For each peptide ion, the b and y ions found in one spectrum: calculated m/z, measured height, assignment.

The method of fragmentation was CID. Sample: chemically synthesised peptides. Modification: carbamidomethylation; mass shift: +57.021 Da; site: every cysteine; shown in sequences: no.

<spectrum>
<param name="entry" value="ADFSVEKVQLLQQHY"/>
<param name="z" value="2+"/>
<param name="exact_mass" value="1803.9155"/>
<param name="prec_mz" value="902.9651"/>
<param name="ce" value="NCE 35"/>
<mz>319.140 334.140 421.172 447.199 465.246 520.240 559.298 575.257 578.827 643.349 649.283 679.869 688.341 692.883 736.399 777.378 801.425 809.933 812.428 867.446 876.446 929.484 1004.505 1028.552 1117.589 1156.647 1230.673 1285.690 1358.731 1384.758 1471.790 1486.790</mz>
<I>14 1 3 3 2 5 4 17 4 3 8 2 31 5 11 6 28 100 74 8 37 20 21 32 22 25 30 24 13 3 1 23</I>
<label>"y2" "b3" "b4" "y3" "y7++" "b5" "b10++" "y4" "y9++" "y10++" "b6" "b12++" "y5" "y11++" "y12++" "b7" "y6" "y13++" "b14++" "y14++" "b8" "y7" "b9" "y8" "b10" "y9" "b11" "y10" "b12" "y11" "y12" "b13"</label>
</spectrum>

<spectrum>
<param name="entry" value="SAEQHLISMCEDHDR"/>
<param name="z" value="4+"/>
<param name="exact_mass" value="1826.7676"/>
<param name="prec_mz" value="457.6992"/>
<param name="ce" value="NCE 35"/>
<mz>143.073 145.577 159.076 175.119 181.415 214.106 224.430 277.122 288.119 290.146 321.453 336.141 350.464 388.159 390.206 416.156 416.178 427.205 433.722 471.540 481.676 499.242 513.550 514.226 525.192 542.232 551.893 553.237 581.734 638.276 643.779 666.321 671.274 701.292 769.822 770.835 779.405 827.335 831.305 866.437 997.477</mz>
<I>1 1 6 4 1 1 1 1 4 1 1 1 2 1 2 3 3 4 2 4 2 1 1 5 17 2 100 2 26 3 1 2 2 1 1 1 1 1 1 1 1</I>
<label>"y3+++" "y2++" "b2" "y1" "y4+++" "y3++" "y5+++" "b5++" "b3" "y2" "y7+++" "y5++" "y8+++" "y9+++" "b7++" "y6++" "b4" "y3" "b8++" "y11+++" "y7++" "b9++" "b13+++" "y12+++" "y8++" "y4" "b14+++" "b5" "y9++" "y10++" "b11++" "b6" "y5" "b12++" "b13++" "y12++" "b7" "b14++" "y6" "b8" "b9"</label>
</spectrum>

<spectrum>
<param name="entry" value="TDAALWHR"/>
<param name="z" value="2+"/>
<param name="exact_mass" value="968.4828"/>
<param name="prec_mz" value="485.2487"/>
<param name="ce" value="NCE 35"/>
<mz>175.119 217.082 288.119 306.174 312.178 341.693 359.156 377.211 398.193 434.725 472.240 498.257 611.341 658.320 682.378 753.415 795.378 868.442</mz>
<I>9 17 26 8 22 10 18 100 1 13 13 71 48 6 29 23 10 2</I>
<label>"y1" "b2" "b3" "y4++" "y2" "y5++" "b4" "y6++" "b7++" "y7++" "b5" "y3" "y4" "b6" "y5" "y6" "b7" "y7"</label>
</spectrum>

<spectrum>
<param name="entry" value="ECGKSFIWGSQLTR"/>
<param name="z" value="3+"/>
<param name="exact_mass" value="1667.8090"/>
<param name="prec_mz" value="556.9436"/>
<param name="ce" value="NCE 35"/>
<mz>175.119 195.129 238.102 259.158 276.167 290.081 302.674 331.185 347.102 355.152 389.251 411.694 424.225 475.197 480.767 504.734 517.309 533.245 576.761 604.341 640.790 661.363 690.375 697.332 770.390 822.381 847.442 960.526 1008.461 1065.482 1152.514 1379.743</mz>
<I>3 1 1 4 16 2 5 7 1 3 20 8 100 9 5 9 19 8 3 25 3 74 18 6 5 11 29 1 2 2 1 1</I>
<label>"y1" "y3++" "b4++" "y4++" "y2" "b2" "y5++" "y6++" "b3" "b6++" "y3" "b7++" "y7++" "b4" "y8++" "b8++" "y4" "b9++" "b10++" "y5" "b11++" "y6" "y12++" "b12++" "y13++" "b7" "y7" "y8" "b8" "b9" "b10" "y12"</label>
</spectrum>

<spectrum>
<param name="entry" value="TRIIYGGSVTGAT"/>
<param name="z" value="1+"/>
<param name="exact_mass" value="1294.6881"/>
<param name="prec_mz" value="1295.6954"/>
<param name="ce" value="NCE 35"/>
<mz>371.240 448.240 484.324 535.272 592.294 647.388 649.315 704.409 761.430 812.378 848.462 925.463 947.531 1038.547 1048.579 1105.600 1176.637 1194.648</mz>
<I>1 1 4 1 1 5 1 5 4 5 6 1 6 1 4 12 53 100</I>
<label>"b3" "y5" "b4" "y6" "y7" "b5" "y8" "b6" "b7" "y9" "b8" "y10" "b9" "y11" "b10" "b11" "b12" "y12"</label>
</spectrum>

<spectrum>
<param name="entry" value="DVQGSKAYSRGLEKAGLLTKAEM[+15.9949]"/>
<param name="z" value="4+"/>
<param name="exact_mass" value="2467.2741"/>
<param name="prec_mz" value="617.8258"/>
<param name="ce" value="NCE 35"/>
<mz>215.103 295.096 298.141 308.158 343.161 354.683 364.853 366.133 400.183 402.885 411.225 421.554 425.209 439.736 440.579 459.587 464.569 475.255 487.215 494.228 507.267 530.946 539.302 540.631 546.775 549.953 575.286 587.648 594.985 595.276 618.664 625.343 631.828 660.366 661.363 686.347 688.876 690.373 696.349 701.723 708.360 709.381 725.402 760.397 766.927 795.915 810.443 821.444 824.426 849.410 878.465 880.968 891.975 927.493 936.442 937.510 949.502 988.034 991.541 1035.057 1063.567 1077.597 1087.600 1092.543 1127.597 1149.565 1152.121 1206.640 1262.649 1376.745 1391.691 1519.786</mz>
<I>15 3 1 2 9 3 1 5 3 1 2 1 1 3 1 4 1 3 7 14 5 18 14 6 9 11 8 13 75 75 1 12 6 2 18 4 20 20 18 18 65 100 41 70 13 9 3 16 12 2 27 13 3 10 4 5 11 2 3 2 1 1 1 1 1 1 1 1 1 1 1 1</I>
<label>"b2" "y2" "y5++" "b6++" "b3" "y6++" "b10+++" "y3" "b4" "y11+++" "y7++" "b12+++" "b8++" "y8++" "y12+++" "y13+++" "b13+++" "y9++" "b5" "y4" "b14+++" "b15+++" "y10++" "y15+++" "b10++" "b16+++" "b11++" "b17+++" "y16+++" "y5" "y17+++" "b18+++" "b12++" "y12++" "y18+++" "b7" "y13++" "y19+++" "b13++" "b20+++" "y6" "y20+++" "b21+++" "b14++" "y14++" "b15++" "y15++" "y7" "b16++" "b8" "y8" "b17++" "y16++" "y17++" "b9" "b18++" "y9" "b19++" "y18++" "y19++" "y20++" "y10" "b21++" "b10" "y21++" "b11" "b22++" "y11" "b12" "y13" "b13" "b14"</label>
</spectrum>

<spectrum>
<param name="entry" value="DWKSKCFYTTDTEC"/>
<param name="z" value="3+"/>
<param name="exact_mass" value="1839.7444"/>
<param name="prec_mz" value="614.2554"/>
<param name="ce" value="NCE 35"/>
<mz>179.048 259.124 302.114 308.091 323.171 403.187 409.139 430.208 476.721 517.241 524.166 558.253 608.776 625.213 645.336 659.300 662.763 706.279 716.814 726.261 767.338 770.326 805.366 831.859 863.366 889.324 952.435 1036.393 1115.498 1196.423 1216.546 1317.593 1411.550</mz>
<I>8 1 1 2 1 1 1 1 1 2 2 5 1 1 1 2 1 2 6 3 10 7 2 100 1 1 1 1 1 1 1 1 1</I>
<label>"y1" "b4++" "b2" "y2" "b5++" "b6++" "y3" "b3" "b7++" "b4" "y4" "b8++" "b9++" "y5" "b5" "b10++" "y10++" "y11++" "b11++" "y6" "b12++" "y12++" "b6" "b13++" "y13++" "y7" "b7" "y8" "b8" "y9" "b9" "b10" "y11"</label>
</spectrum>

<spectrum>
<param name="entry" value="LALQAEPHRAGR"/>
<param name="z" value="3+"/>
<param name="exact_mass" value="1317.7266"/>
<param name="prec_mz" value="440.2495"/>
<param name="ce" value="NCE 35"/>
<mz>175.119 185.128 230.143 232.140 298.213 298.672 303.178 347.199 411.720 426.271 430.735 447.239 459.279 497.308 508.785 511.268 544.304 567.810 572.815 596.338 603.329 626.351 693.390 723.404 822.433 860.462 893.470</mz>
<I>1 21 1 1 9 9 2 37 21 8 2 42 1 3 1 67 1 100 1 1 47 3 1 1 1 1 1</I>
<label>"y1" "b2" "y4++" "y2" "b3" "y5++" "y3" "y6++" "y7++" "b4" "b8++" "y8++" "y4" "b5" "b9++" "y9++" "b10++" "y10++" "b11++" "y5" "y11++" "b6" "y6" "b7" "y7" "b8" "y8"</label>
</spectrum>

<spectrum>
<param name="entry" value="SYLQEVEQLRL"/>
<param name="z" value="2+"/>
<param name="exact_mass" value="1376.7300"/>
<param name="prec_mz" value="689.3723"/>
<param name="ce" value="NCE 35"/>
<mz>251.103 288.203 364.187 379.232 401.287 492.245 507.783 529.346 564.325 621.288 623.825 645.856 658.388 720.356 757.457 849.399 886.499 977.457 1014.558 1090.542 1127.642 1246.643</mz>
<I>5 18 4 1 10 4 3 14 12 7 100 1 25 10 13 6 14 6 9 19 3 1</I>
<label>"b2" "y2" "b3" "y6++" "y3" "b4" "y8++" "y4" "y9++" "b5" "b10++" "y10++" "y5" "b6" "y6" "b7" "y7" "b8" "y8" "b9" "y9" "b10"</label>
</spectrum>

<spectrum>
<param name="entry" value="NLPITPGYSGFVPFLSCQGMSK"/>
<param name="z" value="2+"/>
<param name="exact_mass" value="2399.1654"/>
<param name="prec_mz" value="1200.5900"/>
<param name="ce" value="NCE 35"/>
<mz>365.185 422.207 438.271 539.319 550.265 627.305 636.372 693.393 710.296 729.349 797.328 854.397 856.456 910.412 943.488 1000.510 1038.500 1057.480 1087.026 1147.578 1154.533 1246.647 1253.602 1343.699 1400.670 1457.692 1490.768 1544.724 1603.852 1690.884 1707.787 1764.808 1861.861 1962.909 1978.973</mz>
<I>1 3 4 12 1 2 2 2 6 1 17 3 7 12 8 4 3 7 15 13 100 38 11 2 6 9 4 11 5 2 2 1 24 6 1</I>
<label>"y3" "y4" "b4" "b5" "y5" "y11++" "b6" "b7" "y6" "y13++" "y7" "y15++" "b8" "y8" "b9" "b10" "y19++" "y9" "y20++" "b11" "y10" "b12" "y11" "b13" "y12" "y13" "b14" "y14" "b15" "b16" "y15" "y16" "y17" "y18" "b18"</label>
</spectrum>

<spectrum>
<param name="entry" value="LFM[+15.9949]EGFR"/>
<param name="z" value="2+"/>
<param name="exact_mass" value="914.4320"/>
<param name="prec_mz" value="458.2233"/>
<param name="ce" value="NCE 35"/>
<mz>175.119 261.160 322.187 328.147 379.209 401.681 408.195 508.251 537.238 655.287 802.355</mz>
<I>4 21 3 10 11 13 6 17 6 100 8</I>
<label>"y1" "b2" "y2" "y5++" "y3" "y6++" "b3" "y4" "b4" "y5" "y6"</label>
</spectrum>

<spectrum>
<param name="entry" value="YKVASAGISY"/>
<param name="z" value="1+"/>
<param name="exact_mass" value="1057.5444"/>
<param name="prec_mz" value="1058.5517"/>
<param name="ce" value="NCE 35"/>
<mz>382.197 391.234 439.219 462.271 510.256 549.303 597.288 620.340 668.325 677.362 767.393 790.446 877.478 895.488</mz>
<I>3 1 1 5 1 7 3 18 3 9 4 100 40 5</I>
<label>"y3" "b3" "y4" "b4" "y5" "b5" "y6" "b6" "y7" "b7" "y8" "b8" "b9" "y9"</label>
</spectrum>

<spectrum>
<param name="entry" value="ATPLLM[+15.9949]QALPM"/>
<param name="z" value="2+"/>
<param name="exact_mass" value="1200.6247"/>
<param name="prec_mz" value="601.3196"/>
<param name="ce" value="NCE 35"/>
<mz>173.092 247.111 270.145 360.195 383.229 431.232 496.313 559.291 643.348 706.326 771.407 819.410 842.444 932.494 955.528 1029.547 1052.581</mz>
<I>1 62 2 14 15 9 85 28 21 97 4 43 8 1 100 3 11</I>
<label>"b2" "y2" "b3" "y3" "b4" "y4" "b5" "y5" "b6" "y6" "b7" "y7" "b8" "y8" "b9" "y9" "b10"</label>
</spectrum>

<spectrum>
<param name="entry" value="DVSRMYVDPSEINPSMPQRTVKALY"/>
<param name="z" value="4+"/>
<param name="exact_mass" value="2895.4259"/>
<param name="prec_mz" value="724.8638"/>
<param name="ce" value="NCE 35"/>
<mz>215.103 284.176 295.142 295.165 297.186 302.135 359.213 366.202 376.673 426.208 458.236 464.255 483.721 489.790 494.297 502.270 532.247 538.317 539.964 575.763 589.276 593.366 603.837 611.989 640.285 647.353 694.413 695.879 696.827 715.705 752.901 753.848 768.696 802.375 809.443 813.740 844.418 850.515 851.408 865.773 873.964 894.784 905.791 911.411 917.480 927.807 959.937 966.435 978.573 1023.520 1023.967 1063.488 1073.054 1075.626 1150.520 1152.541 1154.586 1202.075 1206.666 1266.123 1279.562 1293.698 1298.156 1301.641 1341.673 1390.751 1392.646 1506.689 1603.742</mz>
<I>1 1 1 1 1 1 1 1 1 3 1 3 4 1 1 3 3 5 2 7 4 1 3 3 12 7 3 100 39 1 86 51 1 2 33 1 1 2 23 3 12 11 3 1 9 1 1 66 1 10 10 1 1 1 2 1 1 1 1 1 7 1 1 1 1 1 1 1 1</I>
<label>"b2" "y7+++" "b5++" "y2" "y5++" "b3" "y9+++" "y3" "b6++" "b7++" "b4" "y12+++" "b8++" "y8++" "y4" "y13+++" "b9++" "y9++" "y14+++" "b10++" "b5" "y5" "y10++" "y16+++" "b11++" "y11++" "y6" "y12++" "b12++" "y19+++" "y13++" "b13++" "b20+++" "b14++" "y14++" "y21+++" "b22+++" "y7" "b7" "y22+++" "y15++" "y23+++" "b24+++" "b16++" "y16++" "y24+++" "b17++" "b8" "y8" "y18++" "b18++" "b9" "y19++" "y9" "b10" "b20++" "y20++" "b21++" "y10" "b22++" "b11" "y11" "y22++" "b23++" "y23++" "y12" "b12" "b13" "b14"</label>
</spectrum>